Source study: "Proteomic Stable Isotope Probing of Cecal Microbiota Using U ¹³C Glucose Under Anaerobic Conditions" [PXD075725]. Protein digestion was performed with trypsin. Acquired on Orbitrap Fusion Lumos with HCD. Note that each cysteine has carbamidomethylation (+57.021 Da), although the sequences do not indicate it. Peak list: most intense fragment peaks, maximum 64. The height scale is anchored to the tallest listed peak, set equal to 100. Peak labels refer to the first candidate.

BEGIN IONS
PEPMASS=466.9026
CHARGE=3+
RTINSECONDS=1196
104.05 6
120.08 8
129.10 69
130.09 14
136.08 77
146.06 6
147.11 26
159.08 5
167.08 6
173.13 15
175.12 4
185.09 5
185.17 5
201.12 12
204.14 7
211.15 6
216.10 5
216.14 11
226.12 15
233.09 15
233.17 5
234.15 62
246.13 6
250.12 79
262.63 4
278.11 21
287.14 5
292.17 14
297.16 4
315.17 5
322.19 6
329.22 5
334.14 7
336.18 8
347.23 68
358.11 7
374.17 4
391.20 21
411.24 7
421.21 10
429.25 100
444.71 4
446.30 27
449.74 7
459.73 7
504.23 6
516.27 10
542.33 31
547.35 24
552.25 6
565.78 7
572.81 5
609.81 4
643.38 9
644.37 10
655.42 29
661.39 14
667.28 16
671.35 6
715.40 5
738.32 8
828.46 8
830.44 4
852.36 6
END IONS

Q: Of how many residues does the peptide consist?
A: A total of 12 residues.

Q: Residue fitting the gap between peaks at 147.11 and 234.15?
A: Gap 87.04: serine (S), residue mass 87.03.

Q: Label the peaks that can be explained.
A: 104.05 [imm(M)] | 129.10 [y1-H2O] | 130.09 [y1-NH3] | 136.08 [imm(Y)] | 147.11 [y1] | 173.13 [int. TV-CO] | 201.12 [int. TV] | 216.10 [int. NT] | 216.14 [y2-H2O] | 234.15 [y2] | 292.17 [b2] | 297.16 [int. NTV-H2O] | 315.17 [int. NTV] | 322.19 [y6-H2O(2+)] | 329.22 [y3-H2O] | 334.14 [b5(2+)] | 347.23 [y3] | 421.21 [b3] | 446.30 [y4] | 547.35 [y5] | 552.25 [b4] | 609.81 [y11-NH3(2+)] | 643.38 [y6-H2O] | 644.37 [y6-NH3] | 661.39 [y6] | 667.28 [b5] | 715.40 [y7-NH3] | 738.32 [b6] | 830.44 [y8-NH3] | 852.36 [b7]

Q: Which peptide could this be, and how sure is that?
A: YKEMDANTVLSK (99%)

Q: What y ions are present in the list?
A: y1, y2, y3, y4, y5 and y6.

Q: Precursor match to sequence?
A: Theory gives m/z 466.9026; the error is then -0.1 ppm.